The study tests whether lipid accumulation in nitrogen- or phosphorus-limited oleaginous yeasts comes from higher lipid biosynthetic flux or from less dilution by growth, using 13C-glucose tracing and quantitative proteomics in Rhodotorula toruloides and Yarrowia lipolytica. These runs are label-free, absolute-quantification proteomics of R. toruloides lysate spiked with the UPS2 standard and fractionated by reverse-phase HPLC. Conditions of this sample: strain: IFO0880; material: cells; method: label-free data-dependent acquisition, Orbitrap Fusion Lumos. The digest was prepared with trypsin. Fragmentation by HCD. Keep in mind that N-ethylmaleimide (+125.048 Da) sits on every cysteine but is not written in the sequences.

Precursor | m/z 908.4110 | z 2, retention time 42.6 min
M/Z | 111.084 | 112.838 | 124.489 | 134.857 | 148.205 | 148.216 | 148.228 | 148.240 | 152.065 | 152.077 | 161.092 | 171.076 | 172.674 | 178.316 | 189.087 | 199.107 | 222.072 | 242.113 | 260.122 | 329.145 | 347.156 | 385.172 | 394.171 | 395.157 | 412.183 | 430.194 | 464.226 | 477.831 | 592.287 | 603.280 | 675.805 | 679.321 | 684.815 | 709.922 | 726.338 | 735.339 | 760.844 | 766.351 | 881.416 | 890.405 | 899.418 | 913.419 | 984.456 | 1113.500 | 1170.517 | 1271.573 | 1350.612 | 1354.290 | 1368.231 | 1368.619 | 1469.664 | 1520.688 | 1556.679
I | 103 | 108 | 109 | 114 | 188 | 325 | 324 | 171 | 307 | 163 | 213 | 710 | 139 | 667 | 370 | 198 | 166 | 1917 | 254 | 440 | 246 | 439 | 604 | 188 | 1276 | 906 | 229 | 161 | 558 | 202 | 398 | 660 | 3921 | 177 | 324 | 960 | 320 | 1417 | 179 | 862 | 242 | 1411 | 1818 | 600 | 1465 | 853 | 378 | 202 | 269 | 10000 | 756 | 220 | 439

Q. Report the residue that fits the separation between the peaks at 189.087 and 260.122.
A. Observed 71.035, residue mass 71.037, matched to alanine (A).

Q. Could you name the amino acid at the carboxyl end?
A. The residue is arginine (R).

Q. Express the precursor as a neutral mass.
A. From (m/z − 1.00728) × 2 we get 1814.807 Da.

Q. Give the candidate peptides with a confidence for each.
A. STASTPTGEAFSSGASMAR
Chance of being right: 0.99
Alternatives: none found

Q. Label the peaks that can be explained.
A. 161.092 a2, 171.076 b2-18, 189.087 b2, 199.107 internal TP, 242.113 b3-18, 260.122 b3, 329.145 b4-18, 347.156 b4, 385.172 internal PTGE, 430.194 b5-18, 464.226 y4, 592.287 y6, 603.280 internal PTGEAF, 675.805 y14-18(2+), 679.321 y7, 684.815 y14(2+), 726.338 y15-18(2+), 735.339 y15(2+), 766.351 y8, 913.419 y9, 984.456 y10, 1113.500 y11, 1170.517 y12, 1271.573 y13, 1350.612 y14-18, 1368.619 y14, 1469.664 y15

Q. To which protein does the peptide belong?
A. Uncharacterized protein (AAT19DRAFT_16831, A0A2T0A4G3, Rhodotorula toruloides), residues 228 to 246; it is shared, with other genes numbering 1.

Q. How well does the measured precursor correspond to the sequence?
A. With a calculated m/z of 908.4125, the error comes to -1.7 ppm.

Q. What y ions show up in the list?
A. y4, y6, y7, y8, y9, y10, y11, y12, y13, y14 and y15.